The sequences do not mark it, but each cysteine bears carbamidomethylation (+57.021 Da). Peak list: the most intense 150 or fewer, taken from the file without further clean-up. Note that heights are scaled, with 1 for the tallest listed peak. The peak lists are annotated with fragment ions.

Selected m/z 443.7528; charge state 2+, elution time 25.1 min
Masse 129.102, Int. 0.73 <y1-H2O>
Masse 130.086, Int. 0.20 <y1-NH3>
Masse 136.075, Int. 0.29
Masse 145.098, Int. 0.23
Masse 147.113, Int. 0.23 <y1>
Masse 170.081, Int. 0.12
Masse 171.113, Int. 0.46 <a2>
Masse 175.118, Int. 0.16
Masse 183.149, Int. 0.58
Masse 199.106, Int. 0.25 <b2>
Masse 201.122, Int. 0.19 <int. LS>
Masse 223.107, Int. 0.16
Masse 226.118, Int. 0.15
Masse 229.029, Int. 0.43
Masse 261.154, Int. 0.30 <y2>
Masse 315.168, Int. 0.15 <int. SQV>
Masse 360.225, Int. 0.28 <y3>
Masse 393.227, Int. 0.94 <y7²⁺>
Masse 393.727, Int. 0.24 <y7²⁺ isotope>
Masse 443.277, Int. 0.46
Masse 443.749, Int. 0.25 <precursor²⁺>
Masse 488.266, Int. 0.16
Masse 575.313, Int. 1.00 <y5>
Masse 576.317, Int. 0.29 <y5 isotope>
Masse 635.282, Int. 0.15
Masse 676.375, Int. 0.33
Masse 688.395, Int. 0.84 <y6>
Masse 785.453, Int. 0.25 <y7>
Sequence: TPLSQVNK
Probability: 99%
Mods: none | Calculated monoisotopic mass: 885.4920 Da | Matched intensity: 67% | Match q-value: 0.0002 | From protein: Citron Rho-interacting kinase (CIT, O14578) | Protein's organism: Homo sapiens | Precursor neutral mass: 885.491 Da | Residues the ladder does not order: S4-Q5

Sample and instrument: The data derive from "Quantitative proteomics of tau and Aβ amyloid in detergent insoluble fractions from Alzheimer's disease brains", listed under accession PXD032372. The sample under study is from Homo sapiens. The sample: material: frontal cortex; clinical group: Alzheimer's disease. The peptides come from proteins digested with trypsin. For these measurements the instrument was Orbitrap Eclipse and fragmentation was done by HCD.